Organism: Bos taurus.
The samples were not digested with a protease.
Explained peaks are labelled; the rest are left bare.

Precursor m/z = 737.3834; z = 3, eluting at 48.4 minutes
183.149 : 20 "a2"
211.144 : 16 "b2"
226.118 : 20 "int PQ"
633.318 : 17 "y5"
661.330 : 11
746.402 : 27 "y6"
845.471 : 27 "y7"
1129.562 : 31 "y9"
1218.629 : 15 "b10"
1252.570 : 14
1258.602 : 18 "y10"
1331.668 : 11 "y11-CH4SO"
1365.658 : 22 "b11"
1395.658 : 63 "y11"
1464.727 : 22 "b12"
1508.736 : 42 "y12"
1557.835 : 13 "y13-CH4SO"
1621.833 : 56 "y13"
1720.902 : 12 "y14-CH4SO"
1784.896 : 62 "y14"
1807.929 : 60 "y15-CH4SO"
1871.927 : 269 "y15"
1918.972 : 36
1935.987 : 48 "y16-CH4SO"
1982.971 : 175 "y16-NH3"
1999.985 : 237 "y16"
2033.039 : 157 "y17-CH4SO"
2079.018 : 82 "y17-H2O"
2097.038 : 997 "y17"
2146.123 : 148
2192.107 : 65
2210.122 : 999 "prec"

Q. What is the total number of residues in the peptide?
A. The peptide is 18 residues long.

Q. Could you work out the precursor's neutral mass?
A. The expression (m/z − 1.00728) × 3 evaluates to 2209.128 Da.

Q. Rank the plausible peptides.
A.
1) LPQSYLIHEHM(ox)VITDRIE (prob. 0.99)

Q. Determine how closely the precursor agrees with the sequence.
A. Error in ppm: +3.7 (calculated m/z 737.3807).

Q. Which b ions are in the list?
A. b2, b10, b11 and b12.

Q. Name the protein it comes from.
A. Integral membrane protein 2B (ITM2B, Q3T0P7), residues 193 to 210.